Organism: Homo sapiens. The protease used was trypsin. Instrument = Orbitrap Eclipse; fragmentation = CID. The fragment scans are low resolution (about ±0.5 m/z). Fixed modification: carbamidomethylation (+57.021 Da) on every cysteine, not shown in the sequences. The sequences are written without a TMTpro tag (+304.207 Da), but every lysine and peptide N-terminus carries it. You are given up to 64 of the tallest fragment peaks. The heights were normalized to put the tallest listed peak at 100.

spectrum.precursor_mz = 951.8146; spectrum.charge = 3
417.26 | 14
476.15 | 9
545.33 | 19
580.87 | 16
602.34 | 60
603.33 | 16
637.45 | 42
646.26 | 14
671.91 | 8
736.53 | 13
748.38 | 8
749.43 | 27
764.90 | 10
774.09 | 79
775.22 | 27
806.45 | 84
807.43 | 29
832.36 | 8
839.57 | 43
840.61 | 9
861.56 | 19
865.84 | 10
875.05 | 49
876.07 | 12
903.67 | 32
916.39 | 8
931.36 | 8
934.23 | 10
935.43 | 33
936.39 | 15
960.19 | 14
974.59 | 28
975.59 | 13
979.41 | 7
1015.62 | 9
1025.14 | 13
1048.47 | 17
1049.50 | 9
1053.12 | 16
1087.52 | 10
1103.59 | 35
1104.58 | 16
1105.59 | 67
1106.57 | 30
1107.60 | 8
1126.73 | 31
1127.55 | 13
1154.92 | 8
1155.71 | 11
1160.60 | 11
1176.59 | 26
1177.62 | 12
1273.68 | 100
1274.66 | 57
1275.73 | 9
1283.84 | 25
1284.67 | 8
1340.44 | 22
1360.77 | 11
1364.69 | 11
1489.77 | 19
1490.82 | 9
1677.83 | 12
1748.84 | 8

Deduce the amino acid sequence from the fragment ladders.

Given a precursor m/z of 951.8146 and a charge of 3+, the neutral mass equals 2852.422 Da.

y series read C-terminus first; origin at water plus a proton (19.018):
y 417.26: +398.24 = an open gap
y 545.33: +128.07 = Q
y 602.34: +57.01 = G
y 749.43: +147.09 = F
y 806.45: +57.02 = G
y 935.43: +128.98 = E
y 1048.47: +113.04 = L/I
y 1105.59: +57.12 = G
y 1176.59: +71.00 = A
y 1364.69: +188.10 = possibly G + M, or S + T
Gap between the last y ion and the whole peptide (MH+): 1488.74 = an open gap

Series: b; read from: N-terminus; start: a proton (1.007):
b 748.38: +747.37 = an open gap
b 861.56: +113.18 = L/I
b 974.59: +113.03 = L/I
b 1103.59: +129.00 = E
b 1160.60: +57.01 = G
b 1273.68: +113.08 = L/I
b 1360.77: +87.09 = S
b 1489.77: +129.00 = E
b 1677.83: +188.06 = possibly G + M, or S + T
b 1748.84: +71.01 = A

The steps fix [747.37 Da]LLEGLSE[188.06 Da]AGLEGFGQ[398.24 Da], where a mass stands for residues that they leave open. Mass does not tell L from I, so L stands for either.

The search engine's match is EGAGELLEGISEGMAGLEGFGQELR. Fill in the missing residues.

[+304.2071]-EGAGE accounts for the 747.37 gap (calc. 747.372).
GM accounts for the 188.06 gap (calc. 188.062).
ELR accounts for the 398.24 gap (calc. 398.228).
Calculated mass 2852.419 Da; observed 2852.422 Da.

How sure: near certain, 99%
Peaks accounted for:
| m/z | ion |
|---|---|
| 417.26 | y3 |
| 545.33 | y4 |
| 580.87 | b9 2+ |
| 602.34 | y5 |
| 603.33 | y5 isotope |
| 637.45 | b10 2+ |
| 736.53 | b12-H2O 2+ |
| 748.38 | b5 |
| 749.43 | y6 |
| 764.90 | b13-H2O 2+ |
| 774.09 | b13 2+ |
| 806.45 | y7 |
| 807.43 | y7 isotope |
| 839.57 | b14 2+ |
| 861.56 | b6 |
| 875.05 | b15 2+ |
| 903.67 | b16 2+ |
| 931.36 | y18-H2O 2+ |
| 935.43 | y8 |
| 936.39 | y8 isotope |
| 960.19 | b17 2+ |
| 974.59 | b7 |
| 975.59 | b7 isotope |
| 1015.62 | b18-H2O 2+ |
| 1048.47 | y9 |
| 1049.50 | y9 isotope |
| 1053.12 | b19 2+ |
| 1087.52 | y10-H2O |
| 1103.59 | b8 |
| 1104.58 | b8 isotope |
| 1105.59 | y10 |
| 1106.57 | y10 isotope |
| 1126.73 | b20 2+ |
| 1160.60 | b9 |
| 1176.59 | y11 |
| 1177.62 | y11 isotope |
| 1273.68 | b10 |
| 1274.66 | b10 isotope |
| 1283.84 | b23 2+ |
| 1340.44 | b24 2+ |
| 1360.77 | b11 |
| 1364.69 | y13 |
| 1489.77 | b12 |
| 1490.82 | b12 isotope |
| 1677.83 | b14 |
| 1748.84 | b15 |